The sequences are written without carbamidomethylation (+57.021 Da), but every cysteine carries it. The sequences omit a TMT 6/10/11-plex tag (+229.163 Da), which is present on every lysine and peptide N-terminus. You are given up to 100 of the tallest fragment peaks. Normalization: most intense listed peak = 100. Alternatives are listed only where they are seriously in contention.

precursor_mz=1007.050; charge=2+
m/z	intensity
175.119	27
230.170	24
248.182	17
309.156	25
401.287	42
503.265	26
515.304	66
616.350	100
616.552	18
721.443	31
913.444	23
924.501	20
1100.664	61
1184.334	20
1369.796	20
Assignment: GIDEGPDGLTLISDIIR
Certainty: 90%
Mods: only the fixed ones
Elemental formula: C85[13C]4H150N21[15N]O30
Share of listed intensity explained: 47%
Bonds covered: 4 of 16
Protein's organism: Danio rerio
Order not shown by the fragments: G1-D3, E4-D7, G8-D14
Fragment annotation:
- 175.119: y1
- 230.170: whole tag
- 401.287: y3
- 515.304: b3
- 913.444: b7
- 1100.664: y10

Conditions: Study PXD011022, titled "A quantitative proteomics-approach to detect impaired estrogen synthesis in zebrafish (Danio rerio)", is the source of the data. Sampled organism(s): Danio rerio. The sample: material: liver; time: 21 days exposure. Digestion enzyme: trypsin. The instrument used was Q Exactive.